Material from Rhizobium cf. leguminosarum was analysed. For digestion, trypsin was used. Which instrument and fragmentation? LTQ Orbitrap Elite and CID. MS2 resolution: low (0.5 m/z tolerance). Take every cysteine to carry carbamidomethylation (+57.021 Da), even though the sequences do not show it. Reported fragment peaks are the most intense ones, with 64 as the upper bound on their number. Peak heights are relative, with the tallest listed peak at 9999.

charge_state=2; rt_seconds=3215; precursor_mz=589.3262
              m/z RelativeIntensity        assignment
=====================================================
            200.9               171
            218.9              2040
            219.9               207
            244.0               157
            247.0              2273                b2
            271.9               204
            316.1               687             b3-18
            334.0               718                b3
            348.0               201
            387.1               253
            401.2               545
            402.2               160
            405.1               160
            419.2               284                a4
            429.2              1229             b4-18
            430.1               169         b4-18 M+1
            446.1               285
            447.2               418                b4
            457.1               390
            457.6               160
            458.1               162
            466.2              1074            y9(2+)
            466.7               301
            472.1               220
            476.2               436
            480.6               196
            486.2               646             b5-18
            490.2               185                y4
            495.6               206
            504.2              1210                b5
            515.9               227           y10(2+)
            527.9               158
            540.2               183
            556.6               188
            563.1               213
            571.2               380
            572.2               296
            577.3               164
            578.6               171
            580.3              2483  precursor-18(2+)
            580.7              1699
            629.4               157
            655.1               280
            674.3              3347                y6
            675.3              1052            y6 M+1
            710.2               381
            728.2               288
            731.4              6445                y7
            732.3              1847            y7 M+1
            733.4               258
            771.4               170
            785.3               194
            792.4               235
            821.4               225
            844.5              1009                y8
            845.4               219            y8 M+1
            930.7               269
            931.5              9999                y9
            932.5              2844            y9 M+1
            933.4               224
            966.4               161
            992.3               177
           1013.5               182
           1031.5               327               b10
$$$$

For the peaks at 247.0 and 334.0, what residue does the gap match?
Gap of 87.0 observed, consistent with residue mass 87.0 for serine (S).

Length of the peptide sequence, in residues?
11 residues in total.

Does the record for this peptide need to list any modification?
None to report.

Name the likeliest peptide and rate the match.
FVSLGPSTLEK
Est. probability: 0.99

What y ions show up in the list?
y4, y6, y7, y8, y9 and y10.